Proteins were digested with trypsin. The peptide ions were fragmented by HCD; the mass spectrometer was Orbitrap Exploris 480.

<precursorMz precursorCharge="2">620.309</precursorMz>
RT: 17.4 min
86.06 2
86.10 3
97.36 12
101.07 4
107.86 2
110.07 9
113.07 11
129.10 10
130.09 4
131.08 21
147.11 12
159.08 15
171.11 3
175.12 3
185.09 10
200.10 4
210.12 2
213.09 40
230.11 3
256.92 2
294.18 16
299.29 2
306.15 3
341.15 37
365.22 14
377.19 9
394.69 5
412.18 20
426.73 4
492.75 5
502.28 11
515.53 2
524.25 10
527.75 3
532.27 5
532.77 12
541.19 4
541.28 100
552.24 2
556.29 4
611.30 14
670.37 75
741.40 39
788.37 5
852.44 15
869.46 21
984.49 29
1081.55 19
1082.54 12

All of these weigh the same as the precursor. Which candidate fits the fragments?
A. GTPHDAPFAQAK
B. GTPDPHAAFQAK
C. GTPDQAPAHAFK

Answer: C
For the b and y ions, the match counts are 6 for A, 7 for B and 12 for C.

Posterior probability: 99%
Matched peaks: 101.07 -> Imm-Q, 110.07 -> Imm-H, 129.10 -> y(1)-H2O, 130.09 -> y(1)-NH3, 131.08 -> a(2), 147.11 -> y(1), 159.08 -> b(2), 185.09 -> int. PD-CO, 200.10 -> int. QA, 213.09 -> int. PD, 294.18 -> y(2), 306.15 -> int. PAH, 341.15 -> int. PDQ, 365.22 -> y(3), 377.19 -> int. APAH, 412.18 -> int. PDQA, 426.73 -> y(8)-NH3^2, 492.75 -> y(9)^2, 502.28 -> y(4), 532.27 -> y(10)-H2O^2, 532.77 -> y(10)-NH3^2, 541.28 -> y(10)^2, 552.24 -> b(6)-H2O, 556.29 -> y(5)-NH3, 611.30 -> prec-H2O^2, 670.37 -> y(6), 741.40 -> y(7), 852.44 -> y(8)-NH3, 869.46 -> y(8), 984.49 -> y(9), 1081.55 -> y(10)